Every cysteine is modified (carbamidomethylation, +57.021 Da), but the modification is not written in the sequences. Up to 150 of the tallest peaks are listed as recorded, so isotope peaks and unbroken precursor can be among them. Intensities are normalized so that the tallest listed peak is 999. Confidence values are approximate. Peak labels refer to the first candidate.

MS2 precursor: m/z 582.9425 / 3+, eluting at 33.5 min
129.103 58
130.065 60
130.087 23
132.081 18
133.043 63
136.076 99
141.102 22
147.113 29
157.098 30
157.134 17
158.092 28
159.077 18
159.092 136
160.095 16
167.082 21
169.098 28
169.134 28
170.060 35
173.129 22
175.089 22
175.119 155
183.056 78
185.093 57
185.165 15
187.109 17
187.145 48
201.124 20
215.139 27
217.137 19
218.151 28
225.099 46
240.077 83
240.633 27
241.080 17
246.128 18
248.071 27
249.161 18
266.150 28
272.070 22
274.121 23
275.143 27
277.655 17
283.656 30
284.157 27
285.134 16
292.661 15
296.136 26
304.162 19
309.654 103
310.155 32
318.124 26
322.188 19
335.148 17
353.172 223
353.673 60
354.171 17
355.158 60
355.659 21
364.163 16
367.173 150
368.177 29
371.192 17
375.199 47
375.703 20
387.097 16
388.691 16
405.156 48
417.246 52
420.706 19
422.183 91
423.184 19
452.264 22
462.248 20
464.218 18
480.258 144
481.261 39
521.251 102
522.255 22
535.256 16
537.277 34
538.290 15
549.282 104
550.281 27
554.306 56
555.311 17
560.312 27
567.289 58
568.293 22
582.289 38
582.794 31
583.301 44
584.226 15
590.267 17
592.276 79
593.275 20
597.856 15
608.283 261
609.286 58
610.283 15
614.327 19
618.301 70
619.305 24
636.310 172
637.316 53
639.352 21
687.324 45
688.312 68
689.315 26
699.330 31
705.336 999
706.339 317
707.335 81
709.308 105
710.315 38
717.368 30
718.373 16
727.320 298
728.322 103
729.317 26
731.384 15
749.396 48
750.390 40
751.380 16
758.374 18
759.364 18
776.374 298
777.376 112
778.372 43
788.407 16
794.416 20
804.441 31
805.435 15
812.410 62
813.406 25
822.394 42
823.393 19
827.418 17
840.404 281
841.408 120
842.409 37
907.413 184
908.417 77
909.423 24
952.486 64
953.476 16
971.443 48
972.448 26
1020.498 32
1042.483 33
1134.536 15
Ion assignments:
175.119  y1
335.148  y2
422.183  y3
521.251  y4
608.283  y5
705.336  y6
353.172  y6++
776.374  y7
388.691  y7++
907.413  y8
1020.498  y9
225.099  b2
296.136  b3
367.173  b4
480.258  b5
240.633  b5++
567.289  b6
727.320  b7
364.163  b7++
840.404  b8
420.706  b8++
971.443  b9
1042.483  b10
158.092  y1-NH3
318.124  y2-NH3
405.156  y3-NH3
590.267  y5-H2O
687.324  y6-H2O
688.312  y6-NH3
462.248  b5-H2O
549.282  b6-H2O
275.143  b6-H2O++
709.308  b7-H2O
355.158  b7-H2O++
822.394  b8-H2O
452.264  a5
699.330  a7
812.410  a8
141.102  internal-AP-CO
157.098  internal-PS-CO
159.077  internal-SA
167.082  internal-PS-H2O
169.098  internal-AP
173.129  internal-LS-CO
185.093  internal-PS
187.109  internal-SV
201.124  internal-LS
246.128  internal-CL-CO
248.071  internal-SC
274.121  internal-CL
371.192  internal-PSVS
133.043  immonium C(cam)
353.673  y6++ iso1
355.659  b7-H2O++ iso1
368.177  b4 iso1
423.184  y3 iso1
481.261  b5 iso1
522.255  y4 iso1
550.281  b6-H2O iso1
568.293  b6 iso1
609.286  y5 iso1
610.283  y5 iso2
689.315  y6-NH3 iso1
706.339  y6 iso1
707.335  y6 iso2
710.315  b7-H2O iso1
728.322  b7 iso1
777.376  y7 iso1
813.406  a8 iso1
823.393  b8-H2O iso1
841.408  b8 iso1
842.409  b8 iso2
908.417  y8 iso1
909.423  y8 iso2
972.448  b9 iso1
Best hit: HSAALSCLMAPSVSCR
Confidence in the match: 0.99
Modified residues: only the fixed ones | Formula: C70H119N23O23S3 | Calculated monoisotopic mass: 1745.8011 Da | Protein: Lengsin (LGSN, Q5TDP6) | Measured neutral mass: 1745.806 Da | Order not fixed by the main ion series: H1-S2

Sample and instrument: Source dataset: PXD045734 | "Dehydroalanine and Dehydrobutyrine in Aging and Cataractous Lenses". Organism: Homo sapiens. Sample conditions: material: lens fiber cells; extract: urea-insoluble fraction. Digest: trypsin. The instrument in this experiment was Q Exactive; ions were fragmented by HCD.